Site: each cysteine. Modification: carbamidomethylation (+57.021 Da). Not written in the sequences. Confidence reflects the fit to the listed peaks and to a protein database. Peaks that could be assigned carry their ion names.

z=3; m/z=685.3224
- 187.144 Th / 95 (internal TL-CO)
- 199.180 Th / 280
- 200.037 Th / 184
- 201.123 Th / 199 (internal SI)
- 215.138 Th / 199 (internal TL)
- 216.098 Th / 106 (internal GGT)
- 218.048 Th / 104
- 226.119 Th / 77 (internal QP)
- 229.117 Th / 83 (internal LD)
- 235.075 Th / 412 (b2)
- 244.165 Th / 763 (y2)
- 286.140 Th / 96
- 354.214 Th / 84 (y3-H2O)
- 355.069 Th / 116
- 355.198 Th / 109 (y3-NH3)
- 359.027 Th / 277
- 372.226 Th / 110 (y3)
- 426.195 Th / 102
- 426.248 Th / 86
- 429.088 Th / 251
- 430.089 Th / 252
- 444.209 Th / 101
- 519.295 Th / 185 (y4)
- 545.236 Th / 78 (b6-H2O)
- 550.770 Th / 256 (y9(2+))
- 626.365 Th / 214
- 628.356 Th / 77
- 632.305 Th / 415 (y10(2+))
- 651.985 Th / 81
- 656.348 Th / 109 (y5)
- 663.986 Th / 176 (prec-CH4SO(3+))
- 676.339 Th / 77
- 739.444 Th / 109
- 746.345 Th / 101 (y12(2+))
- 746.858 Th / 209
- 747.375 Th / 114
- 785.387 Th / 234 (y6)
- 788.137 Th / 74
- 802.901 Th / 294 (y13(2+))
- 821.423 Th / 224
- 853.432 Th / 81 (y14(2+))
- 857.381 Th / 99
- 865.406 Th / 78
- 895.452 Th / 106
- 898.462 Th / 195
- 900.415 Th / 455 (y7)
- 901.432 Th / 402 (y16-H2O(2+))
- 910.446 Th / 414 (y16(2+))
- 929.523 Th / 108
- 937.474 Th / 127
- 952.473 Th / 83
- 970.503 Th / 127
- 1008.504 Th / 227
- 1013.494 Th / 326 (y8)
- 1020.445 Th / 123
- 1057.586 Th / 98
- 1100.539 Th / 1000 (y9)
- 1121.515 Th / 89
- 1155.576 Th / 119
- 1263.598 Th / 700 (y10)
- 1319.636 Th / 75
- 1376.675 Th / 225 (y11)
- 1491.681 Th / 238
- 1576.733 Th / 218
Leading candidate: SM(+15.99)GGTLDLYSIDEHFQPK
Confidence in the match: very strong
Calculated monoisotopic mass: 2052.9463 Da
Backbone bonds with an ion: 14 of 17
Protein: Prolyl 3-hydroxylase OGFOD1 (OGFOD1, Q8N543)
Protein positions: 177-194
Observed mass: 2052.945 Da
Order not shown by the fragments: S1-M2, P17-K18

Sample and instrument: In terms of species, the sample is from Homo sapiens. Experimental condition: material: cell lysate tryptic digest; method: 1D RP UHPLC-MS/MS, 600 min gradient. The protease used was trypsin. Fragmentation type: HCD.